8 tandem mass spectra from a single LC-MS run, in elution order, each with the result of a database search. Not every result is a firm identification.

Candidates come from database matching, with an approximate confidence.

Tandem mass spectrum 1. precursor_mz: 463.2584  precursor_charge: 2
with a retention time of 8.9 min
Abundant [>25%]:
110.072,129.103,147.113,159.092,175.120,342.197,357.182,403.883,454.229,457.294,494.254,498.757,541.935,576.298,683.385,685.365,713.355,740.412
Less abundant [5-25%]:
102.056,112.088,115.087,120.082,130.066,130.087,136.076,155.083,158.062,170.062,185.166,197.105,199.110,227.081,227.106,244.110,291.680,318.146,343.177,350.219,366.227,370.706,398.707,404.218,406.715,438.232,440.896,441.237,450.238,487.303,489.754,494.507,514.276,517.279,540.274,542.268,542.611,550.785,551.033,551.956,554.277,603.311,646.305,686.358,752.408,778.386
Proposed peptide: unassigned

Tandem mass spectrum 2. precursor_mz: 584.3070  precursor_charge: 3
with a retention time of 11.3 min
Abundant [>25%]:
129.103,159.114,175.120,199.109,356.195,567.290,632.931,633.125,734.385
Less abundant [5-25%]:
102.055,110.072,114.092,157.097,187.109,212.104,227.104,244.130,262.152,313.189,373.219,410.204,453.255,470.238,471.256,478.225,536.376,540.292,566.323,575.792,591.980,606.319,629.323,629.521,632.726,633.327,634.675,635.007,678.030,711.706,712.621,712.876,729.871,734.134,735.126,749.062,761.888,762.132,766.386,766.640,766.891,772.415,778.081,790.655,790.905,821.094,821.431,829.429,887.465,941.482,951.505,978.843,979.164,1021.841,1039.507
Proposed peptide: no peptide assigned

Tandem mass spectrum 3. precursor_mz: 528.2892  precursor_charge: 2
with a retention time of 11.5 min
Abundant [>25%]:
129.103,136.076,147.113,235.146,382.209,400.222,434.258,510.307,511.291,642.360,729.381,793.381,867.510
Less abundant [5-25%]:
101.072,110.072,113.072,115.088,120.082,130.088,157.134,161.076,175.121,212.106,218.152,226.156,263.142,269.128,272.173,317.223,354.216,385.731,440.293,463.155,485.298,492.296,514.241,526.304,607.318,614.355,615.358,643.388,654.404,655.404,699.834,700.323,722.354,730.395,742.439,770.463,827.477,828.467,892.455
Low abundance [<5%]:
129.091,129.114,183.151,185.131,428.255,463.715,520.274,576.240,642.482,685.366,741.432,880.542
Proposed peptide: GMPKLEQPR, probability 0.75
Interpreted peaks:
101.07 → Q immonium
129.11 → R immonium
161.08 → a2
175.12 → y1
272.17 → y2
385.73 → y6^2
434.26 → y7^2
642.36 → y5
770.46 → y6
867.51 → y7

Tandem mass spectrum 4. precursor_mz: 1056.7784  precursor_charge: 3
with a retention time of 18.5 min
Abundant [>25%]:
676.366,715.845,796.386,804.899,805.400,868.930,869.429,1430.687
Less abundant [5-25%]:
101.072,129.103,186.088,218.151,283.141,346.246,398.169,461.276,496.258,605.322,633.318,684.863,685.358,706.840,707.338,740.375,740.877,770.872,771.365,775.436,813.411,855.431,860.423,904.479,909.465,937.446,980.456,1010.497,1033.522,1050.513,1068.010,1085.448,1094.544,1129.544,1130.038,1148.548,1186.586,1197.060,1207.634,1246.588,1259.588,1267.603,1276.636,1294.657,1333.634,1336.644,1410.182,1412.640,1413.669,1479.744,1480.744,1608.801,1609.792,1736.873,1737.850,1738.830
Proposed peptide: not identified
Several fragments fit a peptide of similar m/z: YGKFHYLGQLSGQEQPGQDEEVSQDKAK (3+, m/z 1056.18): y2 218.15, y3 346.25, b4 496.26, b5 633.32, y6 676.37, y7 775.44, y8 904.48, b7 909.47, y9 1033.52, b9 1094.54, y10 1148.55, b11 1294.66, b13 1479.74

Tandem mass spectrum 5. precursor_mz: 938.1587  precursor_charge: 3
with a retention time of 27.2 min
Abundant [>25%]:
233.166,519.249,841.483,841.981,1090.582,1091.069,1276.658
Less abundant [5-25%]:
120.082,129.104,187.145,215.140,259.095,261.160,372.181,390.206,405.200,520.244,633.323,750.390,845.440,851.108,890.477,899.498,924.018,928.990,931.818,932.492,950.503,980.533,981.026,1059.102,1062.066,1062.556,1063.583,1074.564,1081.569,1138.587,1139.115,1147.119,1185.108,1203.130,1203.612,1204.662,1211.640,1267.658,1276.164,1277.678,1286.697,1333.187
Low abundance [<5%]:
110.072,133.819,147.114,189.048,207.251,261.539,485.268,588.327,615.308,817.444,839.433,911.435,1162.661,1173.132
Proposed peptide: none found

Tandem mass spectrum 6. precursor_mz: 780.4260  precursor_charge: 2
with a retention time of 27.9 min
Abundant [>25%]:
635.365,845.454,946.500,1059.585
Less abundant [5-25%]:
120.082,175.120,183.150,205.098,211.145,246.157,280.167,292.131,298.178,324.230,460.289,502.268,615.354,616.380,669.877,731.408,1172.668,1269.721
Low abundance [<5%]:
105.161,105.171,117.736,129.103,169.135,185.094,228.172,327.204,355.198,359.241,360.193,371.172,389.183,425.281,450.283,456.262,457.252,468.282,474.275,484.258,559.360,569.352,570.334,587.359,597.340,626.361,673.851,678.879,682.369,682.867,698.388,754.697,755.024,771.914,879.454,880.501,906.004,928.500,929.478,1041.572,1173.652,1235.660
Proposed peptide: no confident match
Several fragments fit a peptide of similar m/z: FGSPLITNDGVTIAR (2+, m/z 780.93): y1 175.12, b2 205.10, y2 246.16, b3 292.13, y3 359.24, b4 389.18, y4 460.29, b5 502.27, y5 559.36, b6 615.35, y6 616.38, y7 731.41, y9 946.50, y10 1059.59, y11 1172.67, y12 1269.72

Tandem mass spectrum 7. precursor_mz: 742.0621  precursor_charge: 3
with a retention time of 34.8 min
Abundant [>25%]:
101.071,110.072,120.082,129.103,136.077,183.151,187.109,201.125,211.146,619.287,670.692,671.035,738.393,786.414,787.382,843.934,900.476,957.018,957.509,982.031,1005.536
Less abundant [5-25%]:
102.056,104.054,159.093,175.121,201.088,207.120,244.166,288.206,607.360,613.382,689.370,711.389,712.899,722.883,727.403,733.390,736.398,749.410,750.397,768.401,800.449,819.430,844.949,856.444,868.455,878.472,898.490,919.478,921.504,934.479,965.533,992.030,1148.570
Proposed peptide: DVPLLDQDDTLAEGVAQLRR, probability 0.90
PTMs: none
Mass error: +6.7 ppm
Interpreted peaks:
101.07 → Q immonium
102.06 → E immonium
175.12 → y1
187.11 → a2
607.36 → y11^2
786.41 → y14^2
843.93 → y15^2
900.48 → y16^2
957.02 → y17^2
1005.54 → y18^2

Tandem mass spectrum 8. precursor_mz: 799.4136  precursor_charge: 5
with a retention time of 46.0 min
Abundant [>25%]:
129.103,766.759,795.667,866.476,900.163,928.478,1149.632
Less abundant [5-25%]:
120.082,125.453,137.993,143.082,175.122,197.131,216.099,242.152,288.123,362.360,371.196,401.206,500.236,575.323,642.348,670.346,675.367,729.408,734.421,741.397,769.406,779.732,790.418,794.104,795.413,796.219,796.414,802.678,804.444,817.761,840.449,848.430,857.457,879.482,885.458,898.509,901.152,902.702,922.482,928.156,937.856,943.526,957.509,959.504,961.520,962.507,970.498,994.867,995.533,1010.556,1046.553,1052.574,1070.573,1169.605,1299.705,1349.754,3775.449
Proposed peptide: unassigned

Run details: Sampled organism(s): Acididesulfobacillus acetoxydans. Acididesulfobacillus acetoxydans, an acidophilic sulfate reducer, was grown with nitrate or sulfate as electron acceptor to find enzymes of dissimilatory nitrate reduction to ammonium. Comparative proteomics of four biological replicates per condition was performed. Cells sonicated, proteins reduced, alkylated, captured by protein aggregation capture, trypsin digested, C8 cleanup; nanoLC EASY-nLC1000 C18 50 min gradient, Orbitrap Exploris 480 DDA, MaxQuant LFQ. Sample conditions: strain: DSM 29876; material: cells; medium: anoxic basal medium with glycerol and yeast extract; time: mid-exponential phase; treatment: sulfate as electron acceptor (20 mM sulfate). Proteins were subjected to digestion with trypsin. Fragment spectra were generated by HCD and measured on Orbitrap Exploris 480.